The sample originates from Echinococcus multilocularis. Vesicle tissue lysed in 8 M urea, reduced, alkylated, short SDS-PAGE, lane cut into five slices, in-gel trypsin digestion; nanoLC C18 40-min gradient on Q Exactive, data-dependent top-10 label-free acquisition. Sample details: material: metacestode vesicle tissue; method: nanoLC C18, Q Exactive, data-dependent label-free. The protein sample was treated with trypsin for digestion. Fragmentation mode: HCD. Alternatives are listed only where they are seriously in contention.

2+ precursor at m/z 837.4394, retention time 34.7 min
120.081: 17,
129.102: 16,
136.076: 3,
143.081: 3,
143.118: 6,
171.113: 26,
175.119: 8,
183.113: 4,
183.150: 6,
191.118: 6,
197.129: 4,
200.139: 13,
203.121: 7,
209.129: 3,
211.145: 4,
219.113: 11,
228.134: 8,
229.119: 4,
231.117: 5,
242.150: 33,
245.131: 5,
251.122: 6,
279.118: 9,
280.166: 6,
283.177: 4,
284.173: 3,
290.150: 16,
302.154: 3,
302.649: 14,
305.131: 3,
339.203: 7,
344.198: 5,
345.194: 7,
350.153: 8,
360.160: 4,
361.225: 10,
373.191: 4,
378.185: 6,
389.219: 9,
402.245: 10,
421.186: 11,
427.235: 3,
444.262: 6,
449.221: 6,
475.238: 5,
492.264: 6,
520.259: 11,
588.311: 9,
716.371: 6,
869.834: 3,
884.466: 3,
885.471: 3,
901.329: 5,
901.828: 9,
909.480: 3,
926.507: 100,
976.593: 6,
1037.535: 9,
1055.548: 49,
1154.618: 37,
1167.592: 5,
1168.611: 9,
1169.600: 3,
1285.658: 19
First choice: VAAFMVEPIQGEAGVR [near certain, 99%]
Modifications: none | Chemical formula: C74H120N20O22S | Mass error: +2.1 ppm | Explained intensity: 74% | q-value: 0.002 | Protein match: Ornithine aminotransferase (EmuJ_001032200, U6I0U1) | Position in protein: 196-211 | Organism: Echinococcus multilocularis | Observed mass: 1672.864 Da
Annotated peaks: 120.081 imm F, 143.081 internal AA, 143.118 a_2, 171.113 b_2, 175.119 y_1, 183.150 internal PI-CO, 191.118 internal AF-CO, 203.121 internal MV-CO, 211.145 internal PI, 219.113 internal AF, 228.134 internal AGV, 229.119 internal VE, 231.117 internal MV, 242.150 b_3, 251.122 internal FM-CO, 279.118 internal FM, 290.150 internal AAF, 339.203 internal PIQ, 350.153 internal AFM, 360.160 internal MVE, 361.225 a_4, 378.185 internal FMV, 389.219 b_4, 402.245 y_4, 449.221 internal AFMV, 492.264 a_5, 520.259 b_5, 588.311 y_6, 716.371 y_7, 909.480 y_9-NH3, 926.507 y_9, 1037.535 y_10-H2O, 1055.548 y_10, 1154.618 y_11, 1285.658 y_12